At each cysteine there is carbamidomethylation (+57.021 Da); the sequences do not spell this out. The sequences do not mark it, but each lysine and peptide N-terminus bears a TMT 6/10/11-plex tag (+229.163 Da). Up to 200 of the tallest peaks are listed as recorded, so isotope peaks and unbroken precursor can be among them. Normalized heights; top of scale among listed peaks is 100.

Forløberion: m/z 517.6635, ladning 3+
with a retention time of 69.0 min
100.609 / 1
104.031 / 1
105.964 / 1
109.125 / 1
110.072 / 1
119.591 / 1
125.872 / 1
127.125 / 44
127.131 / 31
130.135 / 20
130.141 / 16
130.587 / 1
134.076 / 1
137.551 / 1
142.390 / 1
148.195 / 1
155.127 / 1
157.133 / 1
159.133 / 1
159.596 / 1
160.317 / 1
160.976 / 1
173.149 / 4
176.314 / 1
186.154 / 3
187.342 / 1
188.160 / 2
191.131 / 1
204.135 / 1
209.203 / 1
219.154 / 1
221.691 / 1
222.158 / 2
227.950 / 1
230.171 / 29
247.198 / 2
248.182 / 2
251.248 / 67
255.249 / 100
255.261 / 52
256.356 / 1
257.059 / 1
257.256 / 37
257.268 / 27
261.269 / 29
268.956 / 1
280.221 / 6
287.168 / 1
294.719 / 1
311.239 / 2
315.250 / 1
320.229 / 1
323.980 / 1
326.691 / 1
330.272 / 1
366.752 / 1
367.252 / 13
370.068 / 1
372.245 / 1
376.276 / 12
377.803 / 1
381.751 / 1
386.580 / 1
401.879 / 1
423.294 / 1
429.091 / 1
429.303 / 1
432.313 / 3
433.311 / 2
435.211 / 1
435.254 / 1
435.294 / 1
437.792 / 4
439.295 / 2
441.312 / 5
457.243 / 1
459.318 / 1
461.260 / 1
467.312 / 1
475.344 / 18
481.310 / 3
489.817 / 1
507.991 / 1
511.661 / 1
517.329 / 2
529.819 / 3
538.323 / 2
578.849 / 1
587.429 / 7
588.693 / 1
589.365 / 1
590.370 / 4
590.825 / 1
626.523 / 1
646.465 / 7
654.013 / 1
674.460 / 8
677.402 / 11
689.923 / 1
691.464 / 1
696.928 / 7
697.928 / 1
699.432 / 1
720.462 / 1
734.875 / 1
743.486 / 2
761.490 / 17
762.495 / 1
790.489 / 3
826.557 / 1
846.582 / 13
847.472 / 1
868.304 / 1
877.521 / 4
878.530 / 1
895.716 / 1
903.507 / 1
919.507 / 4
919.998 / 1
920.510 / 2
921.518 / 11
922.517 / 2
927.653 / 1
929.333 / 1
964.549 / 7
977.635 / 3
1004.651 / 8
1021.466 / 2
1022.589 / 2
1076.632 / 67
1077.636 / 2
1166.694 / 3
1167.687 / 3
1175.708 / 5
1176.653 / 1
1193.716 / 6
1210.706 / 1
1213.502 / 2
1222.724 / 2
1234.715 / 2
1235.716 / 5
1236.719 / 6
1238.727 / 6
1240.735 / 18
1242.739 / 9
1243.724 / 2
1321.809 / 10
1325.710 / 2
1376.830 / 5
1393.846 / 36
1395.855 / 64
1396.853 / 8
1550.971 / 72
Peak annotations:
- y1 +K, 376.276
- y2 +V, 475.344
- y3 +D, 590.370
- y4 +S, 677.402
- y5 +L, 790.489
- y6 +S, 877.521
- y7 +S, 964.549
- b1 +K, 587.429
- b2 +S, 674.460
- b3 +S, 761.490
- b4++ +L, 437.792
- b5++ +S, 481.310
- b6 +D, 1076.632
- b7 +V, 1175.708
- b3-H2O, 743.486
- b3-H2O++, 372.245
- b6-H2O++, 529.819
- a2, 646.465
- precursor-H2O+++, 511.661
- precursor, 1550.971
- intact tag, 230.171
- reporter, 127.125
- reporter, 127.131
- reporter, 130.135
- reporter, 130.141
- b3 iso1, 762.495
- y6 iso1, 878.530
- b6 iso1, 1077.636
Peptide call: KSSLSDVK (confidence 99%)
Modified residues: only the fixed ones
Elemental formula: C60[13C]12H126N13[15N]3O20
Monoisotopic mass: 1549.9648 Da
Error: +2.5 ppm
Cleavages seen: 7 of 7
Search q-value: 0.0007
From protein: Nucleoside diphosphate kinase (A0A3Q2DTG4)
Protein positions: 41-48
Observed mass: 1549.969 Da

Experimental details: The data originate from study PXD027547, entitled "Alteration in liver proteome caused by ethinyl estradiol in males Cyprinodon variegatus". Sample organism: Cyprinodon variegatus. Sample details: run type: fraction series; material: liver; sex: male; TMT mix: 5 ethinyl estradiol 100 ng/L pools and 5 solvent control (DMSO) pools; time: 7 days exposure. Peptides were generated by digestion with trypsin. For these measurements the instrument was LTQ Orbitrap Elite.